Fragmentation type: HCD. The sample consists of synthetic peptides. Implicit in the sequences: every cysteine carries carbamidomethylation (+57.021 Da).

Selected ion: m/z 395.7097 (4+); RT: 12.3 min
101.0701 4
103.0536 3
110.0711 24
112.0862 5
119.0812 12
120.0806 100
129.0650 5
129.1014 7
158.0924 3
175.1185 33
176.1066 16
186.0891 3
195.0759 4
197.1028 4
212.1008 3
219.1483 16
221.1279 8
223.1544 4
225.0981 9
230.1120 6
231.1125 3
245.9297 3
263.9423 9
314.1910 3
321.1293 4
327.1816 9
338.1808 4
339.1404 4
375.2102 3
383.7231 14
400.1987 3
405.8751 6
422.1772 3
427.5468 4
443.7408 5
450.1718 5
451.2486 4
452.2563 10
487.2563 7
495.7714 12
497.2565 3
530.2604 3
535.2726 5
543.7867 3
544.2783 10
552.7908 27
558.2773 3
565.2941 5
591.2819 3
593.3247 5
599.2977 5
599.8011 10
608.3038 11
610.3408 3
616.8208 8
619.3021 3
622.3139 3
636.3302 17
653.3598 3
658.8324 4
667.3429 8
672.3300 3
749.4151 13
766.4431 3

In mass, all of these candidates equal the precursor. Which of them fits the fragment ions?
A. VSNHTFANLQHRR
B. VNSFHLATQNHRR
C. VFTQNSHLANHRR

C, sequence VFTQNSHLANHRR. Count of matched b and y ions: 1 for A, 1 for B and 10 for C.

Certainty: 99%
Interpreted peaks: immonium Q (101.07); immonium H (110.07); immonium R-NH3 (112.09); immonium F (120.08); y1-NH3 (158.09); y1 (175.12); internal AN (186.09); internal SH-CO (197.10); internal TQ-H2O (212.10); a2 (219.15); internal SH (225.10); internal TQ (230.11); y2-NH3 (314.19); internal NSH-H2O (321.13); y5 2+ (327.18); internal SHL (338.18); internal NSH (339.14); y6-NH3 2+ (375.21); y6 2+ (383.72); y7-NH3 2+ (443.74); y3-NH3 (451.25); y7 2+ (452.26); y8-NH3 2+ (487.26); y8 2+ (495.77); y9-H2O 2+ (543.79); y9-NH3 2+ (544.28); y9 2+ (552.79); y4-NH3 (565.29); y10-NH3 2+ (608.30); y10 2+ (616.82); y5-NH3 (636.33); y5 (653.36); y11-NH3 2+ (658.83); y11 2+ (667.34); y6-NH3 (749.42); y6 (766.44)